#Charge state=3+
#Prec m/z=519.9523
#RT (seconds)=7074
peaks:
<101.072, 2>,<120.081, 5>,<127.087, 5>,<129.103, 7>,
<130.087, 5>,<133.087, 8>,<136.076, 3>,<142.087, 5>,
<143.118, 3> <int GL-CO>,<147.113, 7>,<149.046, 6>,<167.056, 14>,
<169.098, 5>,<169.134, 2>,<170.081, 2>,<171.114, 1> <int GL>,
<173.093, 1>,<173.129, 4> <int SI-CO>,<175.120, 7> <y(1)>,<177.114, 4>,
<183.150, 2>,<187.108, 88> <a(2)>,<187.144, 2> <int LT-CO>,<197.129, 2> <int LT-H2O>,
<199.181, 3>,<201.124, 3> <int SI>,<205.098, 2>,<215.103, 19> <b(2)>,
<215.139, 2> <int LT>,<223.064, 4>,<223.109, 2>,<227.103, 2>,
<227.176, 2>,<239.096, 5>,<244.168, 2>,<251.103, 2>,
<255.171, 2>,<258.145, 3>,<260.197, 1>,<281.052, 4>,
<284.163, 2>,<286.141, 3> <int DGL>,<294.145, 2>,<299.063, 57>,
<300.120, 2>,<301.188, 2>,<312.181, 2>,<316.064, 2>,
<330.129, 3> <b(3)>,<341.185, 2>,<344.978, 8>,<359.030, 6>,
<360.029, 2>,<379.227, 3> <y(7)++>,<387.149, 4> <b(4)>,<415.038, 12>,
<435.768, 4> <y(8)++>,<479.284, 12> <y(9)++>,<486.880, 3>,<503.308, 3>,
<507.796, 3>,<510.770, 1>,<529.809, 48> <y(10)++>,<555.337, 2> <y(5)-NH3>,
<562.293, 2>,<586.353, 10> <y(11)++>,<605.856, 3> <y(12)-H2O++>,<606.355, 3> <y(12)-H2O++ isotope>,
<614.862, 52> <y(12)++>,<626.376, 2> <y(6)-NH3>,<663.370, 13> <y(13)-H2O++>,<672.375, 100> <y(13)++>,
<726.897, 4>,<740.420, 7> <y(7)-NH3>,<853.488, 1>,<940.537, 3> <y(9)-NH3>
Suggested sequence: DVDGLTSINAGRLAR (0.99)
Chemical formula: C64H112N22O23; Matched intensity: 63%; Residues the ladder does not order: D1-V2, N9-A14

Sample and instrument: Sample source (organism): Homo sapiens. These are HCD spectra.